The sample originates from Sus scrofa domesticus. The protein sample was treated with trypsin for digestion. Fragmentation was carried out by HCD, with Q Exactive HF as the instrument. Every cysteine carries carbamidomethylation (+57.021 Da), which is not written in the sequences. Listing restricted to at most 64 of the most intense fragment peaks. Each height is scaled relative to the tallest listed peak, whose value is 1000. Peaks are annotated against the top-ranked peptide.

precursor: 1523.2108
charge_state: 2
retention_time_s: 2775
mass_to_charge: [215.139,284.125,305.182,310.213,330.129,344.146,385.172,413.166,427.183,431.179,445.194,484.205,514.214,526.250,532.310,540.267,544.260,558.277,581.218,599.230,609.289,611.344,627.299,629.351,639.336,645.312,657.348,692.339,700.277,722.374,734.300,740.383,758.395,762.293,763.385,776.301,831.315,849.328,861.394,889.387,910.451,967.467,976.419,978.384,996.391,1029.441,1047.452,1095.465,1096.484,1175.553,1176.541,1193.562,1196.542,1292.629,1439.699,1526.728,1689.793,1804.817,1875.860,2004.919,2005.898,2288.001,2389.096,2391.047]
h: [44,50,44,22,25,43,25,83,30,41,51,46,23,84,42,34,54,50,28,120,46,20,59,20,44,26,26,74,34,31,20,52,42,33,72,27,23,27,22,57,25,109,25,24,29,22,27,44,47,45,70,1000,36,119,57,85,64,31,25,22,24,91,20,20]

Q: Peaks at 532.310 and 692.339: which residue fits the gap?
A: The separation is 160.029, consistent with cysteine (C) with carbamidomethylation at residue mass 160.031.

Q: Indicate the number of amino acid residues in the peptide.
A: Peptide length = 28 residues.

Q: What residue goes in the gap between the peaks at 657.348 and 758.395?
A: The gap equals 101.047 and corresponds to threonine (T), which has a residue mass of 101.048.

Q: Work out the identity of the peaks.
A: 215.139 = b2; 284.125 = internal PAD; 305.182 = y3; 310.213 = b3-H2O; 330.129 = internal DDV; 344.146 = internal IDD; 385.172 = internal TPAD; 413.166 = internal PADE; 431.179 = internal DDVT; 445.194 = internal TIDD; 484.205 = internal PADEA; 532.310 = y5; 540.267 = b5-H2O; 558.277 = b5; 599.230 = internal PADEAD; 629.351 = a6; 639.336 = b6-H2O; 657.348 = b6; 692.339 = y6; 740.383 = b7-H2O; 758.395 = b7; 763.385 = y7; 910.451 = y8; 967.467 = y9; 1175.553 = y11-H2O; 1176.541 = y11-NH3; 1193.562 = y11; 1292.629 = y12; 1439.699 = y13; 1526.728 = y14; 1689.793 = y15; 1804.817 = y16; 1875.860 = y17; 2004.919 = y18; 2288.001 = y21

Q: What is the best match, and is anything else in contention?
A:
1. LTIDDVTPADEADYSFVPEGFACNLSAK: 99%

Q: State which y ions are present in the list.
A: y3, y5, y6, y7, y8, y9, y11, y12, y13, y14, y15, y16, y17, y18 and y21.

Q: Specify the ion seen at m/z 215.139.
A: mz=215.139; ion=b2; description=the first 2 residues (LT), charge 1+